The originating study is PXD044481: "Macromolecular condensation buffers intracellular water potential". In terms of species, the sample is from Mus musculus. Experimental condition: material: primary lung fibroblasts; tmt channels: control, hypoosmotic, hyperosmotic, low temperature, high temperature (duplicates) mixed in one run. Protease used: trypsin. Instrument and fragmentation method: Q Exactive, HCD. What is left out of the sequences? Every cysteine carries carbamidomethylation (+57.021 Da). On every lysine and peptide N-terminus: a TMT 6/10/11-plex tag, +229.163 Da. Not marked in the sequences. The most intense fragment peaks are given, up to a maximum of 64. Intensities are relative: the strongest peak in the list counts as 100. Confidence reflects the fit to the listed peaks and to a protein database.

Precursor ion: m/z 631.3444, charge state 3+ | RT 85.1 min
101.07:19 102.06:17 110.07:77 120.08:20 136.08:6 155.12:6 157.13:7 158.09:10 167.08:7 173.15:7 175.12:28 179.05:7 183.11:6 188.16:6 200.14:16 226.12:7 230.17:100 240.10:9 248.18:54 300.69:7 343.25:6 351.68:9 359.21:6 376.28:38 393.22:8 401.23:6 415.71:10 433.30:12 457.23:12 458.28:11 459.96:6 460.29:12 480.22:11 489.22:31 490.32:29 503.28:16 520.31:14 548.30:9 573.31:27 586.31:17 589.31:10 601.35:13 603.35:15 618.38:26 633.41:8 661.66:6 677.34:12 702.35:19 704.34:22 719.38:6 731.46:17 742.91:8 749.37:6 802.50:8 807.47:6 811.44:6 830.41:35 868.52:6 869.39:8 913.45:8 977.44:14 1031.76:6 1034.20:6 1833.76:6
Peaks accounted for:
ion	m/z
y1	376.28
y2	490.32
y3	618.38
y4	731.46
y5	802.50
b1	359.21
b2	458.28
b3	573.31
b4	702.35
b5	830.41
b6	977.44
y3-NH3	601.35
b6-CH4SO	913.45
imm(Q)	101.07
imm(E)	102.06
intact tag	230.17
First choice: EVDEQM(+15.99)LAIQNK
Posterior probability: 99%
Next best: none in contention
Modifications: oxidation on M6
Order not fixed by the main ion series: none